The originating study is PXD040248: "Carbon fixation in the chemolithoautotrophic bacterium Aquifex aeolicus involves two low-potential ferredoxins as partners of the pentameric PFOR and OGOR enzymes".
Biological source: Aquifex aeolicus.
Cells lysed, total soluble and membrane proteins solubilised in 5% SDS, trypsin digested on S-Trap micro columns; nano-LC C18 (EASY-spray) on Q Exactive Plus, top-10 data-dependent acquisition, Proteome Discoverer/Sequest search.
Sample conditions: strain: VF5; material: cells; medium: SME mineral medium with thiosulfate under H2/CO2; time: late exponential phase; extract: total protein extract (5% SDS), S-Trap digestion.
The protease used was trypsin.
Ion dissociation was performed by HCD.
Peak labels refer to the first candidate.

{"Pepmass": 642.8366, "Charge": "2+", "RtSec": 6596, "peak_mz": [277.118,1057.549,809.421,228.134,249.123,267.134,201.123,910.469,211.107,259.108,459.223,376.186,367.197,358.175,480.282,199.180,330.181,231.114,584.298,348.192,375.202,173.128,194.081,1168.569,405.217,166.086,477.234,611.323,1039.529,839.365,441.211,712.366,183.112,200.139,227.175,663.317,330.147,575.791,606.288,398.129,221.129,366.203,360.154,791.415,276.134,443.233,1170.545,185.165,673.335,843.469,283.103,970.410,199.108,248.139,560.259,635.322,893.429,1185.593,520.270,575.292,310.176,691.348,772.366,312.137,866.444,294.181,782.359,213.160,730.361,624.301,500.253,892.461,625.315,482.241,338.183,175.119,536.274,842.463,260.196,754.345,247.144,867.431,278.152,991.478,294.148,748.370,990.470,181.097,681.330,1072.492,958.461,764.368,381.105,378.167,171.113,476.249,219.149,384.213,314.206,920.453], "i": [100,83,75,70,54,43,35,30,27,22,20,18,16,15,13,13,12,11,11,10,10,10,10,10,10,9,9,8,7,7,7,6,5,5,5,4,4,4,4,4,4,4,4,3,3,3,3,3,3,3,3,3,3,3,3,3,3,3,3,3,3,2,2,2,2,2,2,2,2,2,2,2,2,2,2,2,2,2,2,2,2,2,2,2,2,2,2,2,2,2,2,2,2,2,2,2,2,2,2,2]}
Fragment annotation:
171.113	int(LG)
181.097	int(TP-H2O)
199.108	int(TP)
200.139	a2
211.107	b2-NH3
221.129	int(FT-CO)
228.134	b2
231.114	int(FT-H2O)
248.139	int(QF-CO)
249.123	int(FT)
276.134	int(QF)
310.176	y2
312.137	int(PTM-H2O)
330.147	int(PTM)
358.175	b3-NH3
367.197	y3
375.202	b3
405.217	y7 2+
443.233	int(PTML)
459.223	b4-NH3
476.249	b4
480.282	y4
500.253	int(PTMLG)
520.270	y9-H2O 2+
584.298	y10-H2O 2+
611.323	y5
663.317	int(PTMLGY)
712.366	y6
791.415	y7-H2O
809.421	y7
892.461	y8-H2O
910.469	y8
958.461	b9-NH3
1039.529	y9-H2O
1168.569	y10-NH3
1185.593	y10
Candidate peptides: {"VQFTPTMLGYK": "99%"}
Mods: none | Molecular formula: C60H93N13O16S | Calculated mass: 1283.6584 Da | Error: +0.2 ppm | Explained intensity: 47% | Bond coverage: 9 of 10 | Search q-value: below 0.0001 | From protein: Porin (aq_1862, O67714) | Species: Aquifex aeolicus | Observed mass: 1283.659 Da